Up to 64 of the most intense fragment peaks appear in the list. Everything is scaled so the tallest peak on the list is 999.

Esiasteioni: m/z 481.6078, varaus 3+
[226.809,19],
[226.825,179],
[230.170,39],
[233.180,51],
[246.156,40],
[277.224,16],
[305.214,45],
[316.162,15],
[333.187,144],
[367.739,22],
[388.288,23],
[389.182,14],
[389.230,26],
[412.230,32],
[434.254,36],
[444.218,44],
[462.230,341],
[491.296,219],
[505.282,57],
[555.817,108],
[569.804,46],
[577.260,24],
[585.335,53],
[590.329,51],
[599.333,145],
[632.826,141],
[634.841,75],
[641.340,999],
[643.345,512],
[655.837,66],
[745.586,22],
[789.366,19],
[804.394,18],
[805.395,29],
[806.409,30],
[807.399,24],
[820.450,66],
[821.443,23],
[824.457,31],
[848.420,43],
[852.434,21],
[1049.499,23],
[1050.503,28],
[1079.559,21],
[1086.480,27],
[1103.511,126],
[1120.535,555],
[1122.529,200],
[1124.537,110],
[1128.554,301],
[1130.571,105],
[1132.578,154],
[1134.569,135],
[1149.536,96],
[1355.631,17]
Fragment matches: 246.16 y(2) +AR; 333.19 y(3) +S; 462.23 y(4) +E; 577.26 y(5) +D; 505.28 y(6)^2 +K(tmtpro); 434.25 b(1) +(tmtpro)-E; 491.30 b(3)^2 +K(tmtpro)D; 555.82 b(4)^2 +E; 599.33 b(5)^2 +S; 316.16 y(3)-NH3; 444.22 y(4)-H2O; 590.33 b(5)-H2O^2; 305.21 cleaved tag
Call: (tmtpro)-EK(tmtpro)DESAR
Certainty: 99%
Competing matches: none
Calculated monoisotopic mass: 1441.8022 Da | Precursor error: -0.4 ppm | Explained intensity: 22% | Bond coverage: 5 of 6 | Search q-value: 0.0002 | Protein: Chaperone protein ClpB (clpB, Q6MIV0) | Protein positions: 428-434 | Organism: Bdellovibrio bacteriovorus | Precursor neutral mass: 1441.802 Da

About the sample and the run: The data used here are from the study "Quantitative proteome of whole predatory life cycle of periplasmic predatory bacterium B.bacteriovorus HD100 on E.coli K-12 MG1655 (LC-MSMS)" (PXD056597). The sample is from Bdellovibrio bacteriovorus HD100. Experimental condition: strain: HD100 and K-12 MG1655; material: cell pellet; genotype: wild type; medium: Ca/HEPES buffer. The enzyme used for digestion was trypsin. Measured on Orbitrap Fusion Lumos.